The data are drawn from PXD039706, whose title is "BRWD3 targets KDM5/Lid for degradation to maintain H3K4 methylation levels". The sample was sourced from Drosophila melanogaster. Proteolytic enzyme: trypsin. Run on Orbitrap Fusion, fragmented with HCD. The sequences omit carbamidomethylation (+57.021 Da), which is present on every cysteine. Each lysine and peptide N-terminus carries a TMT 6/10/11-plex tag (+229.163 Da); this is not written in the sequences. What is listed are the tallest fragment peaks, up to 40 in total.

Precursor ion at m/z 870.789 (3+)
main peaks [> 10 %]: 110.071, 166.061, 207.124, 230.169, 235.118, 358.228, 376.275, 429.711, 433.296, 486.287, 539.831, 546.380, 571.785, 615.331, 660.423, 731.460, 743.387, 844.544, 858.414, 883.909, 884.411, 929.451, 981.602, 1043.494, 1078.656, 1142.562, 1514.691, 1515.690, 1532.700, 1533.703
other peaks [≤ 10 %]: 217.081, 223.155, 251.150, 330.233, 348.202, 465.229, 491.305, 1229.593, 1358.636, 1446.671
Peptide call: QQEQDANVSESSPHIANIGK, probability 99%
Chemical formula: C104[13C]8H182N30[15N]2O39
Monoisotopic mass: 2609.3451 Da
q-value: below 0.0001
Species: Drosophila melanogaster
Observed mass: 2609.345 Da
Fragment ions: 110.071 (imm(H)) | 207.124 (int PH-CO) | 217.081 (int SE) | 223.155 (int HI-CO) | 230.169 (tag ion) | 235.118 (int PH) | 251.150 (int HI) | 330.233 (a1) | 348.202 (int PHI) | 358.228 (b1) | 376.275 (y1) | 433.296 (y2) | 486.287 (b2) | 491.305 (y7++) | 539.831 (y8++) | 546.380 (y3) | 615.331 (b3) | 660.423 (y4) | 731.460 (y5) | 743.387 (b4) | 844.544 (y6) | 858.414 (b5) | 883.909 (b14++) | 884.411 (b14++ isotope) | 929.451 (b6) | 981.602 (y7) | 1043.494 (b7) | 1078.656 (y8) | 1142.562 (b8) | 1229.593 (b9) | 1358.636 (b10) | 1514.691 (b12-H2O) | 1515.690 (b12-H2O isotope) | 1532.700 (b12) | 1533.703 (b12 isotope)